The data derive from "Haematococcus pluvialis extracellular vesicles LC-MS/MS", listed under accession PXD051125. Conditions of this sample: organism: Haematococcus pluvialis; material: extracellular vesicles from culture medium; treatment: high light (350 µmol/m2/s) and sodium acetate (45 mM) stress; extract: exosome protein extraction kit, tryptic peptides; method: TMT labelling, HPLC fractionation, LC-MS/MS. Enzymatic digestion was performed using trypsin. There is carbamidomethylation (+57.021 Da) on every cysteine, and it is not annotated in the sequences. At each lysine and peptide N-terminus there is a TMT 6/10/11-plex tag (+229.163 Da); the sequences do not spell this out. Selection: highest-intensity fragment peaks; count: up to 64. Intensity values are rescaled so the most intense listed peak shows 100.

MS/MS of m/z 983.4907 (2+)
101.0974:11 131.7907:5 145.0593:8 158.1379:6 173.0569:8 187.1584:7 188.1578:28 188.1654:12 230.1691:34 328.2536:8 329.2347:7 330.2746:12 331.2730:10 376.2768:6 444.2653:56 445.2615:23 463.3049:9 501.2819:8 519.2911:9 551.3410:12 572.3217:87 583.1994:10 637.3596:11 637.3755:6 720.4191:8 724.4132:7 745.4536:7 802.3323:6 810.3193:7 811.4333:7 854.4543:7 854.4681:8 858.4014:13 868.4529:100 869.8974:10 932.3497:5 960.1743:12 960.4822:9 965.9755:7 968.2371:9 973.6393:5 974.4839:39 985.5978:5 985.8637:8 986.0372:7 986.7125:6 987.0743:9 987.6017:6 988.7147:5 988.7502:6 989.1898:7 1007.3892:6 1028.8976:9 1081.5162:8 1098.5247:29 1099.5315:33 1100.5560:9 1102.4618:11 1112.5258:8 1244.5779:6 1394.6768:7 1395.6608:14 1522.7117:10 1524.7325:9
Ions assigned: [(145.06, "GS internal"), (173.06, "DG internal"), (230.17, "tag ion"), (329.23, "b_1"), (376.28, "y_1"), (444.27, "b_2"), (463.30, "y_2"), (501.28, "b_3"), (572.32, "b_4"), (637.38, "y_4"), (724.41, "y_5"), (811.43, "y_6"), (854.45, "b_7"), (868.45, "y_7"), (974.48, "prec-H2O++"), (1098.52, "b_9"), (1099.53, "b_9 iso1"), (1112.53, "y_9"), (1394.68, "y_12"), (1522.71, "y_14")]
Best candidate: VDGAPNAEDGSSSSSK
Chance of being right: 99%
Chemical formula: C74[13C]8H134N20[15N]2O33
Precursor error: -1.2 ppm
Explained intensity: 54%
Bonds covered: 11 of 15
Neutral mass: 1964.967 Da